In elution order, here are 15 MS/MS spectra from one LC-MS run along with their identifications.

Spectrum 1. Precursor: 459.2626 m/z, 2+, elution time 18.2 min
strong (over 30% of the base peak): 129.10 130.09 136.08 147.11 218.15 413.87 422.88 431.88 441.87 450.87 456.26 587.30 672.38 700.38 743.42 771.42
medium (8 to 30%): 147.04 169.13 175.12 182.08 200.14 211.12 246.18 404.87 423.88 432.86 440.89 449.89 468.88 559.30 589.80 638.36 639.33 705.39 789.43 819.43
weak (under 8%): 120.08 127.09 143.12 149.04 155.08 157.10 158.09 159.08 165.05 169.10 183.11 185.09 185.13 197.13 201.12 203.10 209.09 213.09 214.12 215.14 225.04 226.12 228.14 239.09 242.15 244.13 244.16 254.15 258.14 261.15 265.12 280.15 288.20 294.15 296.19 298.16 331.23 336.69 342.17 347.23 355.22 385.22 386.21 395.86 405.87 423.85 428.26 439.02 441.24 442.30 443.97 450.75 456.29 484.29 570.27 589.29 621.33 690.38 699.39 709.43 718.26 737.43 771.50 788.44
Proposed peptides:
1) ARVEMLAK (98%)
Precursor mass error: -6.3 ppm
Source protein: Isoform B1e16 of Troponin T, fast skeletal muscle (Tnnt3, Q9QZ47-7)
Taxon: Mus musculus
Assigned peaks: 147.11 [y(1)+] | 218.15 [y(2)+] | 331.23 [y(3)+] | 690.38 [y(6)+] | 228.14 [b(2)+] | 456.26 [b(4)+] | 587.30 [b(5)+] | 294.15 [b(5)++] | 700.38 [b(6)+] | 771.42 [b(7)+] | 386.21 [b(7)++] | 129.10 [y(1)-H2O+] | 130.09 [y(1)-NH3+] | 200.14 [y(2)-H2O+] | 201.12 [y(2)-NH3+] | 336.69 [y(6)-H2O++] | 211.12 [b(2)-NH3+] | 570.27 [b(5)-NH3+] | 428.26 [a(4)+] | 559.30 [a(5)+] | 672.38 [a(6)+] | 743.42 [a(7)+] | 450.75 [precursor-NH3++] | 385.22 [int RVE]

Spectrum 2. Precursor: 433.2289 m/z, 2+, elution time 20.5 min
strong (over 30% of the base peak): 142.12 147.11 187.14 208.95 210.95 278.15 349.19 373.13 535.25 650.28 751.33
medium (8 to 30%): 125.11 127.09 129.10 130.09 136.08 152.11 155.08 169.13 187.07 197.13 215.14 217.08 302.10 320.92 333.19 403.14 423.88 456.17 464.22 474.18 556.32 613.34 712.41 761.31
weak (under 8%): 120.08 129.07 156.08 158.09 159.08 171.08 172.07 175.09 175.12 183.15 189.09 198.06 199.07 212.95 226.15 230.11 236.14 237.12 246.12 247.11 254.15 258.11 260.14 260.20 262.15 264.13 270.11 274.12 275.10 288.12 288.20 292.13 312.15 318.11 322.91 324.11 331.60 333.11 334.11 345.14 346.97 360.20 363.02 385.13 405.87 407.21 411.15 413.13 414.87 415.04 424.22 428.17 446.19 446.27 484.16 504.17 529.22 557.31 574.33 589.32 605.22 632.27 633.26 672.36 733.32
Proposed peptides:
1) QYQIASR (90%)
Precursor mass error: -2.4 ppm
Assigned peaks: 175.12 [y(1)+] | 262.15 [y(2)+] | 333.19 [y(3)+] | 446.27 [y(4)+] | 574.33 [y(5)+] | 292.13 [b(2)+] | 158.09 [y(1)-NH3+] | 556.32 [y(5)-H2O+] | 557.31 [y(5)-NH3+] | 360.20 [y(6)-H2O++] | 274.12 [b(2)-H2O+] | 275.10 [b(2)-NH3+] | 264.13 [a(2)+] | 424.22 [precursor-H2O++] | 136.08 [imm Y]
Likely co-fragmented peptide: LTDADAMK (2+), giving 147.11 [y(1)+] | 215.14 [b(2)+] | 278.15 [y(2)+] | 349.19 [y(3)+] | 464.22 [y(4)+] | 535.25 [y(5)+] | 650.28 [y(6)+] | 751.33 [y(7)+]

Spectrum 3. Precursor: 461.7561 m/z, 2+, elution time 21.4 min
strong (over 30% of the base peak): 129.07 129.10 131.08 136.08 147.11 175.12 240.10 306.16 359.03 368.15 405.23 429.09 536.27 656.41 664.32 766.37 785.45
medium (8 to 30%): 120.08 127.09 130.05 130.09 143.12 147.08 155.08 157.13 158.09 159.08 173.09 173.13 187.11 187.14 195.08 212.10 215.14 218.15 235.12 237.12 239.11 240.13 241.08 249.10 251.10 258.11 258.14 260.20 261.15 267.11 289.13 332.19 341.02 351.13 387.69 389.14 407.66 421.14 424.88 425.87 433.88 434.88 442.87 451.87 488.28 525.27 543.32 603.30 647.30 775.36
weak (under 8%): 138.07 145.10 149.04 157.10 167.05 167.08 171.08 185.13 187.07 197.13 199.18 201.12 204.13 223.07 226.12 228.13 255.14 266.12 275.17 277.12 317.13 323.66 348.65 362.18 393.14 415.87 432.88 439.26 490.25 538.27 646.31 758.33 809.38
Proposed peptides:
1) HELSPALR (90%)
Precursor mass error: -6.0 ppm
Source protein: FH1/FH2 domain-containing protein 1 (Fhod1, Q6P9Q4)
Taxon: Mus musculus
Assigned peaks: 175.12 [y(1)+] | 543.32 [y(5)+] | 656.41 [y(6)+] | 785.45 [y(7)+] | 267.11 [b(2)+] | 158.09 [y(1)-NH3+] | 439.26 [y(4)-NH3+] | 249.10 [b(2)-H2O+] | 362.18 [b(3)-H2O+] | 239.11 [a(2)+]

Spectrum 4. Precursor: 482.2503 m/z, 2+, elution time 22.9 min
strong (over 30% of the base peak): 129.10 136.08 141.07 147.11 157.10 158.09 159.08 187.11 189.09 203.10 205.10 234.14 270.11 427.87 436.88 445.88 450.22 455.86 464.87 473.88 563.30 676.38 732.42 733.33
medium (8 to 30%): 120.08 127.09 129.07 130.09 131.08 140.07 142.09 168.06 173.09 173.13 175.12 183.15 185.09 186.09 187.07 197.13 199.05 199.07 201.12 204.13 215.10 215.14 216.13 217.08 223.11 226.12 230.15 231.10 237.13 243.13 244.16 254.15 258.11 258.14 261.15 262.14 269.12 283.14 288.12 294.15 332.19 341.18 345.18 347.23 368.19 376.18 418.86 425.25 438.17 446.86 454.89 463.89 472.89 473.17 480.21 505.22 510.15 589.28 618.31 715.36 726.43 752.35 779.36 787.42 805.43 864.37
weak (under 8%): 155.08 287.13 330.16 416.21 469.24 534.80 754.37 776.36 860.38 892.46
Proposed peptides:
1) ASELISESK (99%)
Precursor mass error: -6.2 ppm
Source protein: Nebulin-related-anchoring protein (Nrap, Q80XB4)
Taxon: Mus musculus
Assigned peaks: 147.11 [y(1)+] | 234.14 [y(2)+] | 450.22 [y(4)+] | 563.30 [y(5)+] | 676.38 [y(6)+] | 805.43 [y(7)+] | 892.46 [y(8)+] | 159.08 [b(2)+] | 288.12 [b(3)+] | 129.10 [y(1)-H2O+] | 130.09 [y(1)-NH3+] | 216.13 [y(2)-H2O+] | 345.18 [y(3)-H2O+] | 787.42 [y(7)-H2O+] | 141.07 [b(2)-H2O+] | 270.11 [b(3)-H2O+] | 131.08 [a(2)+] | 330.16 [int SEL]

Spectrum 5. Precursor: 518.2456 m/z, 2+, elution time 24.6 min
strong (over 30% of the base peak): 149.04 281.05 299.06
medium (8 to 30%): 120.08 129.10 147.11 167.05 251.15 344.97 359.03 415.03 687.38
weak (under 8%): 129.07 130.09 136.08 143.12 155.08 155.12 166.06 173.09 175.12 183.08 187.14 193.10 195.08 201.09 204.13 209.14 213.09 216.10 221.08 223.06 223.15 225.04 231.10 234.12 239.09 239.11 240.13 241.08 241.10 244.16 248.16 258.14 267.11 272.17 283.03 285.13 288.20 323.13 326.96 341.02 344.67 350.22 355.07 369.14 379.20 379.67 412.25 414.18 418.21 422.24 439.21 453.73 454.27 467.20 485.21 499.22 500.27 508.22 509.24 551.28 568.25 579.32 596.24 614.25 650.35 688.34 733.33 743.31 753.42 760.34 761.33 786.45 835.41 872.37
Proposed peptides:
1) EAFHEFQK (90%)
Precursor mass error: -5.3 ppm
Source protein: Phosphorylase b kinase regulatory subunit beta (Phkb, Q7TSH2)
Taxon: Mus musculus
Assigned peaks: 147.11 [y(1)+] | 422.24 [y(3)+] | 551.28 [y(4)+] | 688.34 [y(5)+] | 344.67 [y(5)++] | 835.41 [y(6)+] | 418.21 [y(6)++] | 453.73 [y(7)++] | 201.09 [b(2)+] | 485.21 [b(4)+] | 614.25 [b(5)+] | 761.33 [b(6)+] | 129.10 [y(1)-H2O+] | 130.09 [y(1)-NH3+] | 258.14 [y(2)-NH3+] | 183.08 [b(2)-H2O+] | 467.20 [b(4)-H2O+] | 596.24 [b(5)-H2O+] | 743.31 [b(6)-H2O+] | 173.09 [a(2)+] | 733.33 [a(6)+] | 509.24 [precursor-H2O++] | 120.08 [imm F]

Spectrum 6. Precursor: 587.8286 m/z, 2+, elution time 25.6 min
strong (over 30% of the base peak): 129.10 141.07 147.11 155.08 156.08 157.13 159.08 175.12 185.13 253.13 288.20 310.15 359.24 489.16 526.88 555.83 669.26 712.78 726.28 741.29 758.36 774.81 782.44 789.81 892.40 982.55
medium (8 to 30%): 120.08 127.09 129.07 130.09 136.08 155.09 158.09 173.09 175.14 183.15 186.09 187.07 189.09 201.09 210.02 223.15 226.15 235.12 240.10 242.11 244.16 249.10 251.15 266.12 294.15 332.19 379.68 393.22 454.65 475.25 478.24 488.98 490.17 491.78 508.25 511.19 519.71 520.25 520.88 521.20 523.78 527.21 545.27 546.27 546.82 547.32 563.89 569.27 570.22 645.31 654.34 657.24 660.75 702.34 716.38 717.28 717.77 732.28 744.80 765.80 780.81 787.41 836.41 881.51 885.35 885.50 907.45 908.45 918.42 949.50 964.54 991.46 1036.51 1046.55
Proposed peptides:
1) KPLNTLDVM[+15.9949]K (90%)
Precursor mass error: -0.1 ppm
Source protein: Synaptopodin-2 (Synpo2, Q91YE8)
Taxon: Mus musculus
Assigned peaks: 147.11 [y(1)+] | 294.15 [y(2)+] | 393.22 [y(3)+] | 508.25 [y(4)+] | 836.41 [y(7)+] | 949.50 [y(8)+] | 475.25 [y(8)++] | 1046.55 [y(9)+] | 523.78 [y(9)++] | 226.15 [b(2)+] | 782.44 [b(7)+] | 881.51 [b(8)+] | 129.10 [y(1)-H2O+] | 130.09 [y(1)-NH3+] | 885.50 [y(8)-CH4SO+] | 982.55 [y(9)-CH4SO+] | 491.78 [y(9)-CH4SO++] | 964.54 [b(9)-CH4SO+] | 555.83 [precursor-CH4SO++]

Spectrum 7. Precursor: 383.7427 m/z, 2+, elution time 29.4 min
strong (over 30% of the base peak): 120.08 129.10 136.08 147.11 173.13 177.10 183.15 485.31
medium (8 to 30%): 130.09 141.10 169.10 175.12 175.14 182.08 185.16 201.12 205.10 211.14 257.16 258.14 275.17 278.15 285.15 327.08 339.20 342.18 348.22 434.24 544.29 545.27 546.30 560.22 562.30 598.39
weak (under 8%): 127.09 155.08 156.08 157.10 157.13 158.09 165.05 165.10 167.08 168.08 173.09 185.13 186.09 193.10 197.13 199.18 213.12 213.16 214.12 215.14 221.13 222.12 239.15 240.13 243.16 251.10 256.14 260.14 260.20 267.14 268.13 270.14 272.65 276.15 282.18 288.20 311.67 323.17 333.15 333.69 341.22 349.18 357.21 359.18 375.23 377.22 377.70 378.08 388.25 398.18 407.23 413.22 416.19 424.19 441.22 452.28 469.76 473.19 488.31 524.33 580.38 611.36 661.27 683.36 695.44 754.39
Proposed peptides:
1) APLPIQK (99%)
Precursor mass error: -5.2 ppm
Source protein: Titin (Ttn, A2ASS6)
Taxon: Mus musculus
Assigned peaks: 147.11 [y(1)+] | 275.17 [y(2)+] | 388.25 [y(3)+] | 485.31 [y(4)+] | 243.16 [y(4)++] | 598.39 [y(5)+] | 695.44 [y(6)+] | 348.22 [y(6)++] | 169.10 [b(2)+] | 282.18 [b(3)+] | 129.10 [y(1)-H2O+] | 130.09 [y(1)-NH3+] | 257.16 [y(2)-H2O+] | 258.14 [y(2)-NH3+] | 141.10 [a(2)+] | 375.23 [precursor-NH3++] | 339.20 [int PIQ] | 452.28 [int LPIQ]
Likely co-fragmented peptide: GFQGVMK (2+), giving 205.10 [b(2)+] | 278.15 [y(2)+] | 333.15 [b(3)+] | 377.22 [y(3)+] | 434.24 [y(4)+] | 562.30 [y(5)+]

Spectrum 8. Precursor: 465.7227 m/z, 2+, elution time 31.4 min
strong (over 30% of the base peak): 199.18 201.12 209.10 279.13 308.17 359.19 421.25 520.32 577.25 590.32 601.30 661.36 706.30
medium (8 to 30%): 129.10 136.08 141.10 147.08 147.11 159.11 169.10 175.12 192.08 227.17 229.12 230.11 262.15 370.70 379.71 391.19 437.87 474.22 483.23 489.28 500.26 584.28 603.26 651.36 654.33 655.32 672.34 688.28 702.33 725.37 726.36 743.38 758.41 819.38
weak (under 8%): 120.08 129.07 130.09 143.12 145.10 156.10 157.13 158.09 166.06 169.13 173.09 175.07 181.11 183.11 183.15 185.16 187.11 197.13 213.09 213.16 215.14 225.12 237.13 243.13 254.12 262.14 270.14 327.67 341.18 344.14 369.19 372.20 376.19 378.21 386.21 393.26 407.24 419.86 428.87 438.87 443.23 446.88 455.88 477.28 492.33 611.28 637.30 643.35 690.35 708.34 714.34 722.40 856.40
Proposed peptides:
1) DIVEDPDK (99%)
Precursor mass error: -3.6 ppm
Source protein: Sarcalumenin (Srl, Q7TQ48)
Taxon: Mus musculus
Assigned peaks: 147.11 [y(1)+] | 262.14 [y(2)+] | 359.19 [y(3)+] | 474.22 [y(4)+] | 603.26 [y(5)+] | 702.33 [y(6)+] | 229.12 [b(2)+] | 129.10 [y(1)-H2O+] | 130.09 [y(1)-NH3+] | 341.18 [y(3)-H2O+] | 201.12 [a(2)+]

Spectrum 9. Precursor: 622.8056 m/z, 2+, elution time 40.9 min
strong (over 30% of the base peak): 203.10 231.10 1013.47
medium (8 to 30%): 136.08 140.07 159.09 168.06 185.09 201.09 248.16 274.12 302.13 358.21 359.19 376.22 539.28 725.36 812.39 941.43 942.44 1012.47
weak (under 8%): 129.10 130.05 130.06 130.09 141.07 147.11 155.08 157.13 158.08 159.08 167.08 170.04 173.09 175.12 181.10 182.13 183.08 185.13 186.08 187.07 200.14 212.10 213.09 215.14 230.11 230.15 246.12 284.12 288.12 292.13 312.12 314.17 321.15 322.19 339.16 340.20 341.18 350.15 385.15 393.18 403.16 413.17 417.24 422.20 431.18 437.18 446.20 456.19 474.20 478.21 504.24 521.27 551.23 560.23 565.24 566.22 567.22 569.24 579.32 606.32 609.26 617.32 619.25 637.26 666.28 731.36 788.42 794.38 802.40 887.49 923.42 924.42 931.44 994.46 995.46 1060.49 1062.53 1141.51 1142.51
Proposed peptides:
1) ALEEANAELER (90%)
Precursor mass error: -6.3 ppm
Assigned peaks: 175.12 [y(1)+] | 417.24 [y(3)+] | 617.32 [y(5)+] | 731.36 [y(6)+] | 802.40 [y(7)+] | 931.44 [y(8)+] | 1060.49 [y(9)+] | 185.13 [b(2)+] | 314.17 [b(3)+] | 924.42 [b(9)-NH3+] | 157.13 [a(2)+]
Likely co-fragmented peptide: TEAESWYQTK (2+), giving 147.11 [y(1)+] | 231.10 [b(2)+] | 248.16 [y(2)+] | 302.13 [b(3)+] | 376.22 [y(3)+] | 431.18 [b(4)+] | 539.28 [y(4)+] | 725.36 [y(5)+] | 812.39 [y(6)+] | 941.43 [y(7)+] | 1012.47 [y(8)+] | 1141.51 [y(9)+]

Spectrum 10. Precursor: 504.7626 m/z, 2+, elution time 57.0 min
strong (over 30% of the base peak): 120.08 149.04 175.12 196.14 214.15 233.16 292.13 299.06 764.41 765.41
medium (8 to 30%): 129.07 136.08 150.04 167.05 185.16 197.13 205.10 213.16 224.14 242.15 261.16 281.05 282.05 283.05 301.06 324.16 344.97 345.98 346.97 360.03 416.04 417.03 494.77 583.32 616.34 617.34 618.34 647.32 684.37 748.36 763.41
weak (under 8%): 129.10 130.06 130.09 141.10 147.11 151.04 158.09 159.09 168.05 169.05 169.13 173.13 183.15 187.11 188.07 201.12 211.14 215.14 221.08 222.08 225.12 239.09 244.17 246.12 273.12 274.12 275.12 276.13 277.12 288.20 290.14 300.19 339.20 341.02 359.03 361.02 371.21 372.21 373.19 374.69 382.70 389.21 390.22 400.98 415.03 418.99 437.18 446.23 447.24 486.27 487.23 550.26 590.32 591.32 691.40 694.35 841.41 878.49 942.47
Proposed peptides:
1) FLTPLM[+15.9949]DR (99%)
Precursor mass error: -0.4 ppm
Source protein: Myosin-binding protein C, fast-type (Mybpc2, Q5XKE0)
Taxon: Mus musculus
Assigned peaks: 175.12 [y(1)+] | 290.14 [y(2)+] | 437.18 [y(3)+] | 550.26 [y(4)+] | 647.32 [y(5)+] | 324.16 [y(5)++] | 748.36 [y(6)+] | 374.69 [y(6)++] | 261.16 [b(2)+] | 158.09 [y(1)-NH3+] | 273.12 [y(2)-NH3+] | 486.27 [y(4)-CH4SO+] | 583.32 [y(5)-CH4SO+] | 684.37 [y(6)-CH4SO+] | 233.16 [a(2)+] | 120.08 [imm F]

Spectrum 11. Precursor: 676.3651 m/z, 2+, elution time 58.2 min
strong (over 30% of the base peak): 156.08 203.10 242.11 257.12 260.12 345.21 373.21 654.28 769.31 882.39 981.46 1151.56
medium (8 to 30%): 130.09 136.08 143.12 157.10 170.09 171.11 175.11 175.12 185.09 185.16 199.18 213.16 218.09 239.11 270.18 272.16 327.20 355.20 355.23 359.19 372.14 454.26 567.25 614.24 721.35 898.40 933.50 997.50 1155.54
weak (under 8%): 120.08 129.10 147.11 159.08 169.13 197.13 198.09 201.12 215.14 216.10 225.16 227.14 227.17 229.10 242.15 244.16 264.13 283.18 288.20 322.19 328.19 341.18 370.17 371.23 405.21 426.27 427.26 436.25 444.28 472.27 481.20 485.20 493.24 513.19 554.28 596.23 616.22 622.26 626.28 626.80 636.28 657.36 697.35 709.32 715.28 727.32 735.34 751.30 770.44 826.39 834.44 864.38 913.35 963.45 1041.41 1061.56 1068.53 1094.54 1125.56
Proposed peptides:
1) IIQYIVEM[+15.9949]QAK (90%)
Precursor mass error: -4.5 ppm
Assigned peaks: 147.11 [y(1)+] | 493.24 [y(4)+] | 721.35 [y(6)+] | 834.44 [y(7)+] | 997.50 [y(8)+] | 1125.56 [y(9)+] | 227.17 [b(2)+] | 355.23 [b(3)+] | 129.10 [y(1)-H2O+] | 130.09 [y(1)-NH3+] | 201.12 [y(2)-NH3+] | 657.36 [y(6)-CH4SO+] | 770.44 [y(7)-CH4SO+] | 933.50 [y(8)-CH4SO+] | 1061.56 [y(9)-CH4SO+] | 554.28 [y(9)-H2O++] | 199.18 [a(2)+] | 136.08 [imm Y]

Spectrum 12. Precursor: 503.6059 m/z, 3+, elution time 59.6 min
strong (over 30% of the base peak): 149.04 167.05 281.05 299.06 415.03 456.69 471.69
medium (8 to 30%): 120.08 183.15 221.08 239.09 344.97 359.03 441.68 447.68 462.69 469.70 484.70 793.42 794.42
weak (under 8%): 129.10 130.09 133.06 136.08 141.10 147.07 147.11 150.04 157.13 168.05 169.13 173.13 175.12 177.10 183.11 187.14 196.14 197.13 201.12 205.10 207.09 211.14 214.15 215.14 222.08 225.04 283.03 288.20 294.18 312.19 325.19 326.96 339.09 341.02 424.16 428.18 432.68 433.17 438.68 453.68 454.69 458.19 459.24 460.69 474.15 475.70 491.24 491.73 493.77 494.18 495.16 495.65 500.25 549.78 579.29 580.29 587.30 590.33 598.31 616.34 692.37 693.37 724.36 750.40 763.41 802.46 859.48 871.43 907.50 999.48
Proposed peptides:
1) LSLPVQFHQHFR (90%)
Precursor mass error: -5.9 ppm
Source protein: Ryanodine receptor 1 (Ryr1, E9PZQ0)
Taxon: Mus musculus
Assigned peaks: 175.12 [y(1)+] | 459.24 [y(3)+] | 587.30 [y(4)+] | 724.36 [y(5)+] | 871.43 [y(6)+] | 999.48 [y(7)+] | 500.25 [y(7)++] | 549.78 [y(8)++] | 598.31 [y(9)++] | 201.12 [b(2)+] | 491.73 [y(7)-NH3++] | 183.11 [b(2)-H2O+] | 173.13 [a(2)+] | 120.08 [imm F]

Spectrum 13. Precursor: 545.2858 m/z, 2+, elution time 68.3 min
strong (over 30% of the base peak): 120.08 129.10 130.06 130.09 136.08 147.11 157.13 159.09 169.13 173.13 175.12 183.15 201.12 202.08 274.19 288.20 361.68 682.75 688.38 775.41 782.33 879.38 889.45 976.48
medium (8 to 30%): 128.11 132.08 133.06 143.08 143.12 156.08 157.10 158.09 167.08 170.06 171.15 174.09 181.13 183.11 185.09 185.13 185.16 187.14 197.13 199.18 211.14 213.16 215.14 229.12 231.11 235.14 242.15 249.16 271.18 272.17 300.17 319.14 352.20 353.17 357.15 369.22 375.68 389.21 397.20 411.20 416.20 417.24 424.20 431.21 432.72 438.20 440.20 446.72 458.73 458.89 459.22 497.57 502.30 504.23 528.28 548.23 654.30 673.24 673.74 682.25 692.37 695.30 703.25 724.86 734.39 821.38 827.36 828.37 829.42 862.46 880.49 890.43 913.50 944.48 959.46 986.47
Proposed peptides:
1) LSNSWLDVR (99%)
Precursor mass error: -4.0 ppm
Source protein: Interleukin-1 receptor-associated kinase 3 (Irak3, Q8K4B2)
Taxon: Mus musculus
Assigned peaks: 175.12 [y(1)+] | 274.19 [y(2)+] | 389.21 [y(3)+] | 502.30 [y(4)+] | 688.38 [y(5)+] | 775.41 [y(6)+] | 889.45 [y(7)+] | 976.48 [y(8)+] | 201.12 [b(2)+] | 158.09 [y(1)-NH3+] | 959.46 [y(8)-NH3+] | 183.11 [b(2)-H2O+] | 173.13 [a(2)+] | 159.09 [imm W]

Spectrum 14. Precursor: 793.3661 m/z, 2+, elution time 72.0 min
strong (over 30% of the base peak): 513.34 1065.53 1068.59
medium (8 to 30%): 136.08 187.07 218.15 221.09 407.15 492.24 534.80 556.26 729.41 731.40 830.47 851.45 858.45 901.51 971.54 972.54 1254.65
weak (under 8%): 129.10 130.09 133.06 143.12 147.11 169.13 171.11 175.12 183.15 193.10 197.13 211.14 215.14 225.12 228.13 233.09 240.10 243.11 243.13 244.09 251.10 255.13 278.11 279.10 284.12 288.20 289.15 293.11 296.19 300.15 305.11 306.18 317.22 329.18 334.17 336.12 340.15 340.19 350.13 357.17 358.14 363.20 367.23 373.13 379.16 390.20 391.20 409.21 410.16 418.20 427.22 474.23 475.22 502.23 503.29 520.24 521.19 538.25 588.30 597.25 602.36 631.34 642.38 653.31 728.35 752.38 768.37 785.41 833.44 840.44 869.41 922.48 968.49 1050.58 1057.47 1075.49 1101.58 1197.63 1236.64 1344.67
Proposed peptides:
1) YDGGQPVTGYLMER (90%)
Precursor mass error: -4.2 ppm
Source protein: Myosin-binding protein C, fast-type (Mybpc2, Q5XKE0)
Taxon: Mus musculus
Assigned peaks: 175.12 [y(1)+] | 768.37 [y(6)+] | 869.41 [y(7)+] | 968.49 [y(8)+] | 1065.53 [y(9)+] | 279.10 [b(2)+] | 336.12 [b(3)+] | 521.19 [b(5)+] | 588.30 [y(10)-H2O++] | 251.10 [a(2)+] | 136.08 [imm Y]
Likely co-fragmented peptide: EIDQEAAVEVSQLR (2+), giving 243.13 [b(2)+] | 288.20 [y(2)+] | 503.29 [y(4)+] | 602.36 [y(5)+] | 731.40 [y(6)+] | 830.47 [y(7)+] | 901.51 [y(8)+] | 972.54 [y(9)+] | 1101.58 [y(10)+] | 1344.67 [y(12)+]

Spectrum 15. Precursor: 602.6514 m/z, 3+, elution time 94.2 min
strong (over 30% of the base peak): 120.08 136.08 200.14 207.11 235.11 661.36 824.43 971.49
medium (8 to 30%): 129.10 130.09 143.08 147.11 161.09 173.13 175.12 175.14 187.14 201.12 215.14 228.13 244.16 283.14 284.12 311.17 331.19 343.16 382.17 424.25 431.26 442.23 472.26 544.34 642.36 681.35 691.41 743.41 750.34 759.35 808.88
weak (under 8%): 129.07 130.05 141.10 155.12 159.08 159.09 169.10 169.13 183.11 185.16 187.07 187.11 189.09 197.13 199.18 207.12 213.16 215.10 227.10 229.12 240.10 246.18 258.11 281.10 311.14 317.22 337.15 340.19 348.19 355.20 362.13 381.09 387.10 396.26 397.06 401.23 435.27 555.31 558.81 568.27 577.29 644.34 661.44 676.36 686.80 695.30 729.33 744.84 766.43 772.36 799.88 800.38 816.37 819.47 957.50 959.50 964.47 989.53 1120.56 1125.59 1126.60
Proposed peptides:
1) AGEPVNIPADVTGLPMPK (90%)
Precursor mass error: -3.8 ppm
Source protein: Titin (Ttn, A2ASS6)
Taxon: Mus musculus
Assigned peaks: 147.11 [y(1)+] | 244.16 [y(2)+] | 472.26 [y(4)+] | 642.36 [y(6)+] | 743.41 [y(7)+] | 957.50 [y(9)+] | 1125.59 [y(11)+] | 129.07 [b(2)+] | 258.11 [b(3)+] | 568.27 [b(6)+] | 681.35 [b(7)+] | 964.47 [b(10)+] | 129.10 [y(1)-H2O+] | 130.09 [y(1)-NH3+] | 240.10 [b(3)-H2O+] | 337.15 [b(4)-H2O+] | 1126.60 [y(11)+ iso1]

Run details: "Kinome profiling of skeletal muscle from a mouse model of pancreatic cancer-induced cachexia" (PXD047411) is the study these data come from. The specimen is from Mus musculus. The study examines how pancreatic cancer-induced cachexia changes the active kinome of skeletal muscle. Mice received orthotopic pancreatic cancer cells or a sham surgery. Quadriceps muscle was collected when tumour-bearing mice showed cachexia and was profiled by kinase inhibitor bead enrichment and LC-MS/MS. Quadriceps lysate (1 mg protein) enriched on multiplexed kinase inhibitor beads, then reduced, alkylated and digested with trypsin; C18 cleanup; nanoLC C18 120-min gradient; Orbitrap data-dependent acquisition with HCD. Recorded for this sample: strain: C57BL/6J; material: quadriceps muscle; extract: multiplexed kinase inhibitor bead enrichment. The proteins underwent trypsin digestion. The fragmentation method was HCD, and the measurements were made on Q Exactive HF.